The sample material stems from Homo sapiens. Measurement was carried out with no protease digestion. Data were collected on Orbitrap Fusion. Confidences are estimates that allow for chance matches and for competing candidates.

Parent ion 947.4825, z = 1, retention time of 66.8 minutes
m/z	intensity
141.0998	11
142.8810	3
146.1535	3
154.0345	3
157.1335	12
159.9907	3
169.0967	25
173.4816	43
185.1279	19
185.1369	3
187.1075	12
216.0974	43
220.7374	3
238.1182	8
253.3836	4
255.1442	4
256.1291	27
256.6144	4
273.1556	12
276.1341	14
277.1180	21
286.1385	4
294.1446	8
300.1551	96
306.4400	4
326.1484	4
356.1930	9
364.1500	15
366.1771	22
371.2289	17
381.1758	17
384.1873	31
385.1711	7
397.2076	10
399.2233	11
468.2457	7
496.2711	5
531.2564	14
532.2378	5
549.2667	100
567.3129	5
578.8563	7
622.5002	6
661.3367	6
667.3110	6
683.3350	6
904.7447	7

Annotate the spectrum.
y2 +QF	294.1446
y3 +S	381.1758
y5 +PA	549.2667
b2 +AL	185.1279
b3 +D	300.1551
b4 +V	399.2233
b5 +P	496.2711
b6 +A	567.3129
y2-H2O	276.1341
y5-H2O	531.2564
y5-NH3	532.2378
a2	157.1335
a4	371.2289
PA internal	169.0967
SQ internal	216.0974
PAS-H2O internal	238.1182
PAS internal	256.1291
PASQ internal	384.1873

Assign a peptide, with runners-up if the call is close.
ALDVPASQF (0.99)

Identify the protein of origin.
Tuberin (TSC2, P49815), residues 1141 to 1149.